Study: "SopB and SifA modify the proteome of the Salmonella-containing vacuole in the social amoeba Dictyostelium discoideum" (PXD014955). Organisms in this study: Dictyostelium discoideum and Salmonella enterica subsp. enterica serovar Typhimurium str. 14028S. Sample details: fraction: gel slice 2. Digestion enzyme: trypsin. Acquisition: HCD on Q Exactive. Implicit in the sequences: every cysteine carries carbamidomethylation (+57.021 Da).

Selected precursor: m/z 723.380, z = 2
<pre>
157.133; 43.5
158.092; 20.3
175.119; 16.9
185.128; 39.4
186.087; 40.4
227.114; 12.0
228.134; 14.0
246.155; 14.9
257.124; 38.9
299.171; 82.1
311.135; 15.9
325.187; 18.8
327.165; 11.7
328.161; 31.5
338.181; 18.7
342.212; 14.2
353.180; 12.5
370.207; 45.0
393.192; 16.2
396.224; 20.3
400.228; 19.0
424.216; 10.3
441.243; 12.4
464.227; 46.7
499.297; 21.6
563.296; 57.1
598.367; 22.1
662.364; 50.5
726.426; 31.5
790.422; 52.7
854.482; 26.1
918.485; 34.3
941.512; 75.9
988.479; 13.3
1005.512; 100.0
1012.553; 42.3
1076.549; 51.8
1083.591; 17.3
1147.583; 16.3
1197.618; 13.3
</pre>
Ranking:
1. ALNAASQQVVAM(ox)AR (99%)
Modified residues: oxidation on M12 | Formula: C59H104N20O20S | Share of listed intensity explained: 89% | Bond coverage: 12 of 13 | Species: Dictyostelium discoideum | Measured neutral mass: 1444.745 Da | Order not fixed by the main ion series: A1-L2
Fragment ions: 175.119 = y1 | 246.155 = y2 | 393.192 = y3 | 464.227 = y4 | 563.296 = y5 | 662.364 = y6 | 790.422 = y7 | 918.485 = y8 | 1005.512 = y9 | 1076.549 = y10 | 1147.583 = y11 | 185.128 = b2 | 299.171 = b3 | 370.207 = b4 | 441.243 = b5 | 158.092 = y1-NH3 | 400.228 = y4-CH4SO | 499.297 = y5-CH4SO | 598.367 = y6-CH4SO | 726.426 = y7-CH4SO | 854.482 = y8-CH4SO | 941.512 = y9-CH4SO | 988.479 = y9-NH3 | 1012.553 = y10-CH4SO | 1083.591 = y11-CH4SO | 353.180 = b4-NH3 | 424.216 = b5-NH3 | 157.133 = a2 | 342.212 = a4 | 186.087 = internal NA | 228.134 = internal LN | 257.124 = internal QQ